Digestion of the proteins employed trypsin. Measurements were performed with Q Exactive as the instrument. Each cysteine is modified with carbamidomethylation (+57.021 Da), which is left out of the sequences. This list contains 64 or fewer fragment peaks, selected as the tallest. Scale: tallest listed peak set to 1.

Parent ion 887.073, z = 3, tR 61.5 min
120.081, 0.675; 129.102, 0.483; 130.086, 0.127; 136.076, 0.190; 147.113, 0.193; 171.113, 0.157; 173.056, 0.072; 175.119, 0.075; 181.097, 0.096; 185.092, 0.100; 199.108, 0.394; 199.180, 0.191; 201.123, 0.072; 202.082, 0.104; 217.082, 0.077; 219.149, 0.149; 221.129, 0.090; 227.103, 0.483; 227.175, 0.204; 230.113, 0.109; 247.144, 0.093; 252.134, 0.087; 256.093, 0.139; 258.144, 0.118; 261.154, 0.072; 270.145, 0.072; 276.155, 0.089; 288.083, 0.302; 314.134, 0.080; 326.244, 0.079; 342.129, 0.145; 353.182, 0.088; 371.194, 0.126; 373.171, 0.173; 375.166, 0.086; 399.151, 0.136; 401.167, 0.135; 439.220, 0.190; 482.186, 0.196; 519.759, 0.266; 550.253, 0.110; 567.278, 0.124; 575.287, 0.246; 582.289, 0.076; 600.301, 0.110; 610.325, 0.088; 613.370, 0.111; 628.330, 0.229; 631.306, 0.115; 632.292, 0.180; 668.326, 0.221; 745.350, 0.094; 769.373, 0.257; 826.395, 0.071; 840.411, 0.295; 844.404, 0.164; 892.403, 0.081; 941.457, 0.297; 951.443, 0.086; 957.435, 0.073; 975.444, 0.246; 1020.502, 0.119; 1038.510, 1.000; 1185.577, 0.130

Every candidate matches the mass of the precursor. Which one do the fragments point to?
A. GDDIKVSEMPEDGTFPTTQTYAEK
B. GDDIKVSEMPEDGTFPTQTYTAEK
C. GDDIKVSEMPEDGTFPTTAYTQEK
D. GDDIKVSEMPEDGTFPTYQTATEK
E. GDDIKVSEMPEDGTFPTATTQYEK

Answer: E
In terms of matched b and y ions, the counts are 13 for A, 13 for B, 14 for C, 13 for D and 17 for E.

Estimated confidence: almost certain, 99%
Matched peaks: 120.081 is immonium F; 129.102 is y1-H2O; 130.086 is y1-NH3; 136.076 is immonium Y; 147.113 is y1; 171.113 is int. PT-CO; 173.056 is b2; 181.097 is int. PT-H2O; 199.108 is int. PT; 217.082 is int. SE; 227.103 is int. PE; 230.113 is int. TQ; 252.134 is int. PTA-H2O; 258.144 is y2-H2O; 270.145 is int. PTA; 276.155 is y2; 288.083 is b3; 342.129 is int. PED; 371.194 is int. PTAT; 373.171 is a4; 399.151 is int. PEDG; 401.167 is b4; 439.220 is y3; 519.759 is y9++; 550.253 is y4-NH3; 567.278 is y4; 600.301 is int. PTATTQ; 610.325 is b6-H2O; 628.330 is b6; 668.326 is y5; 769.373 is y6; 826.395 is b8-H2O; 840.411 is y7; 844.404 is b8; 941.457 is y8; 957.435 is b9-H2O; 975.444 is b9; 1020.502 is y9-H2O; 1038.510 is y9; 1185.577 is y10